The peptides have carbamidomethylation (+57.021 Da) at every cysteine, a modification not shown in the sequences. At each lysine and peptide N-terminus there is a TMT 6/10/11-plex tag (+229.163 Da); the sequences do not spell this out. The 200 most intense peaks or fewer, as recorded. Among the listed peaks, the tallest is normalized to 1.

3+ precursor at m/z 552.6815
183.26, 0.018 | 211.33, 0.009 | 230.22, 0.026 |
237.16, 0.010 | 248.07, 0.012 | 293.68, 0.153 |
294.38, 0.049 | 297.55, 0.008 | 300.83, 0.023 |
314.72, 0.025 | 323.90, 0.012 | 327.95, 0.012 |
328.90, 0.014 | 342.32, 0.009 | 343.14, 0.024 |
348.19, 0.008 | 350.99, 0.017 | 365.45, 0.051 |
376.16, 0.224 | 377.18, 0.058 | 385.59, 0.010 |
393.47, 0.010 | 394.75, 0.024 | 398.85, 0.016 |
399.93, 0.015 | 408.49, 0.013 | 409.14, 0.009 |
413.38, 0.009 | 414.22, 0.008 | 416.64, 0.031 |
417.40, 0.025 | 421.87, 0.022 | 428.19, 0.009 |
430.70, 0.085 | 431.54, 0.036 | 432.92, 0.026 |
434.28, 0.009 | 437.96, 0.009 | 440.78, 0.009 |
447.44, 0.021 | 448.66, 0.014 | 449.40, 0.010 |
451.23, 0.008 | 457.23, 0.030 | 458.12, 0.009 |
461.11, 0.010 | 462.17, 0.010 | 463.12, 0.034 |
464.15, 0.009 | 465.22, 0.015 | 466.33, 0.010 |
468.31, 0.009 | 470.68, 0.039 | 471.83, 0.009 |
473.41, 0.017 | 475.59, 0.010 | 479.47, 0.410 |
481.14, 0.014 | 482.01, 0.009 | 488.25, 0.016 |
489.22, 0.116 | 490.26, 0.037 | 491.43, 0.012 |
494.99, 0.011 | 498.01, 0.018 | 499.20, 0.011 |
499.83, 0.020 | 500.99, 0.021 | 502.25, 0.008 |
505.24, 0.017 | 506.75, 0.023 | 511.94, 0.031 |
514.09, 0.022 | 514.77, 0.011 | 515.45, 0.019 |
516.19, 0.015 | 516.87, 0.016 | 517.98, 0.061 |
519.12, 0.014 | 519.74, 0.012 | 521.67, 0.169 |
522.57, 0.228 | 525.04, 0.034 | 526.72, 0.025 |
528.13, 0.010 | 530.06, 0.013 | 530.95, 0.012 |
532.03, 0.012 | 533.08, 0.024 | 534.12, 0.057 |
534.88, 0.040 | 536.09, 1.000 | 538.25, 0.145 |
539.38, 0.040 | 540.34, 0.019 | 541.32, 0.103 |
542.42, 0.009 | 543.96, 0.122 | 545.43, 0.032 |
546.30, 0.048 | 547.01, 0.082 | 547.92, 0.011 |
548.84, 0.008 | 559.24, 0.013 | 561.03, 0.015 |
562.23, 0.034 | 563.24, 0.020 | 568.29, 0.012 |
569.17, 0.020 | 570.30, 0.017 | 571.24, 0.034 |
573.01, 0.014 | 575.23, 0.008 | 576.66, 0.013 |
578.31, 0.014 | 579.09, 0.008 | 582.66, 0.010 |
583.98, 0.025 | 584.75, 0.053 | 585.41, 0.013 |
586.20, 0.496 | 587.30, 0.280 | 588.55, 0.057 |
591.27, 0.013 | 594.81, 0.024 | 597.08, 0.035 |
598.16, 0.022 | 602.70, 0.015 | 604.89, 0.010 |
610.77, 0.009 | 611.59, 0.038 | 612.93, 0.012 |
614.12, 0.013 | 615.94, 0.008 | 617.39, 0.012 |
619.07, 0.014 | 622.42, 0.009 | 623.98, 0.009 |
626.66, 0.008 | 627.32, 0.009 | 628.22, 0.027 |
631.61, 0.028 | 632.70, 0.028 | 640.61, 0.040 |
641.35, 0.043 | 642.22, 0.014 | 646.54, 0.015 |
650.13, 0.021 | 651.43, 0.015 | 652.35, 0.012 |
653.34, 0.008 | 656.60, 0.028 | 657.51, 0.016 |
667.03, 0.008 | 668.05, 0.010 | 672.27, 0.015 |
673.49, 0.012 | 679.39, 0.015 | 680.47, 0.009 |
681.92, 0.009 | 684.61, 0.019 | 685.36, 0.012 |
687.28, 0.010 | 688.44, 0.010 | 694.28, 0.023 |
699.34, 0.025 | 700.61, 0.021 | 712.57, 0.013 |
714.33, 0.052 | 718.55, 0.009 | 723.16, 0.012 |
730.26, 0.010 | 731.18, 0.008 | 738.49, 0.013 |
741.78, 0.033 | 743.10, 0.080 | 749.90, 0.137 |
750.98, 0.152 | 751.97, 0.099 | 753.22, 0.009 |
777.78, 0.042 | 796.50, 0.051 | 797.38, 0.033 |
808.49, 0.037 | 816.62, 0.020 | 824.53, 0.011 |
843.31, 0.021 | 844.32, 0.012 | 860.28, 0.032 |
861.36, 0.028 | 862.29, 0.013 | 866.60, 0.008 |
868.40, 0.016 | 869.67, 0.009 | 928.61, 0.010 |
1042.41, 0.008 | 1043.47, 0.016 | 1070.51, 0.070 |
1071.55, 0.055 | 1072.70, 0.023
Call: LRETMPLPLK, 99%
Molecular formula: C70[13C]8H136N16[15N]2O18S
Monoisotopic mass: 1655.0210 Da
Precursor error: +1.0 ppm
Intensity explained: 39%
Bonds covered: 7 of 9
Measured neutral mass: 1655.023 Da
Order not fixed by the main ion series: R2-E3, T4-M5
Peak annotations: b(7)++ = 536.09; y(3) = 586.20; b(6)++ = 479.47; y(1) = 376.16; y(3)++ = 293.68; y(2) = 489.22; b(5)++ = 430.70; precursor-H2O+++ = 547.01; b(7) = 1070.51; y(1) M+1 = 377.18; b(7) M+1 = 1071.55; y(5) = 796.50; y(2) M+1 = 490.26; y(5) M+1 = 797.38; b(5) = 860.28; b(3) = 628.22; y(4) = 699.34; b(1) = 343.14

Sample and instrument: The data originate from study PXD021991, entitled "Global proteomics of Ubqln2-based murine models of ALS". Species listed for the study: Homo sapiens and Mus musculus. The sample: material: hippocampus; tmt channels: Ubqln2 knockout and wild type littermates mixed; method: TMT10-plex SPS-MS3, Orbitrap Fusion; fraction: 6. Proteolysis was carried out with trypsin. Ions fragmented via CID. Expect fragment mass errors of up to 0.5 m/z.